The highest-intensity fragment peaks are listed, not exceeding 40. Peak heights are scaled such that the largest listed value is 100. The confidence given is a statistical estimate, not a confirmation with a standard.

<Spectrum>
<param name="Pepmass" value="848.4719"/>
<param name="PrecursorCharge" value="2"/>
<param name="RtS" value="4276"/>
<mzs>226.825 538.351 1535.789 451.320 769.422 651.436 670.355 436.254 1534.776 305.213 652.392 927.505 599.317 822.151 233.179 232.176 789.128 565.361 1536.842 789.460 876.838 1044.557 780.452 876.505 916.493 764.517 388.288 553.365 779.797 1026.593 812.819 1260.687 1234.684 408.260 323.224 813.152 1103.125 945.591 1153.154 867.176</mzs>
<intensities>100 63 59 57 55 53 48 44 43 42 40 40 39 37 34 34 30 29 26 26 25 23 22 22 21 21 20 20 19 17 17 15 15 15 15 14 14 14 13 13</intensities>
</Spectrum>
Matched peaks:
- 451.320: y(1) +K(+304.21)
- 565.361: y(3) +GG
- 652.392: y(4) +S
- 780.452: y(5) +Q
- 1026.593: y(7) +VF
- 1260.687: y(9) +YA
- 436.254: b(1) +(+304.21)-M
- 599.317: b(2) +Y
- 670.355: b(3) +A
- 769.422: b(4) +V
- 916.493: b(5) +F
- 1044.557: b(6) +Q
- 408.260: a(1)
- 305.213: cleaved tag
Rank 1: (+304.21)-MYAVFQSGGK(+304.21)
Estimated confidence: 99%
Lower-ranked matches: -
PTMs: a TMTpro tag on the N-terminus and a TMTpro tag on K10 | Chemical formula: C65[13C]14H124N14[15N]4O20S | Mass error: -1.1 ppm | Share of listed intensity explained: 37% | Bond coverage: 8 of 9 | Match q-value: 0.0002 | Precursor neutral mass: 1694.929 Da

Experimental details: Digestion: trypsin. Acquired on Orbitrap Fusion Lumos.